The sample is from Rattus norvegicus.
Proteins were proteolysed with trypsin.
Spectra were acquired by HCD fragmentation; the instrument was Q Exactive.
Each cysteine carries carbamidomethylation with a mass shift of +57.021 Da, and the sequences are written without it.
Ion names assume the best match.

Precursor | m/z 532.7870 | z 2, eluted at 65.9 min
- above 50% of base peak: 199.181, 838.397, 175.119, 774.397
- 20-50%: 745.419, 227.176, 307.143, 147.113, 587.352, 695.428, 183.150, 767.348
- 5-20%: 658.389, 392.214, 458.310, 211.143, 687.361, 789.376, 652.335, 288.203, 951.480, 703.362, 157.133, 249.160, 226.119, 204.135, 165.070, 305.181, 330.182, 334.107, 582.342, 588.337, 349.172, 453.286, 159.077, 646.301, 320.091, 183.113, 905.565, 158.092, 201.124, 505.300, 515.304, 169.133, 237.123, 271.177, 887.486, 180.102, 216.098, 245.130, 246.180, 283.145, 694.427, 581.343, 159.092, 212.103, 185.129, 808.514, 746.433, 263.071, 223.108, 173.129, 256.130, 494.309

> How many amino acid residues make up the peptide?
The peptide has 10 residues.

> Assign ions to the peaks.
199.181 → a(2)
838.397 → y(8)
774.397 → y(8)-CH4SO
227.176 → b(2)
147.113 → y(1)
392.214 → y(4)
652.335 → y(6)
951.480 → y(9)
703.362 → y(7)-CH4SO
204.135 → y(2)
305.181 → y(3)
334.107 → internal ADM(+15.99)
588.337 → y(6)-CH4SO
505.300 → y(5)
887.486 → y(9)-CH4SO

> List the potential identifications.
* LLADM(+15.99)LSTGK, very strong, 99%
Further peaks fit a co-eluting peptide: GTPLISPHIK, 2+, precursor 531.82. Ions: b(2) 159.077, b(3) 256.130, y(4) 494.309, y(5) 581.343, y(6) 694.427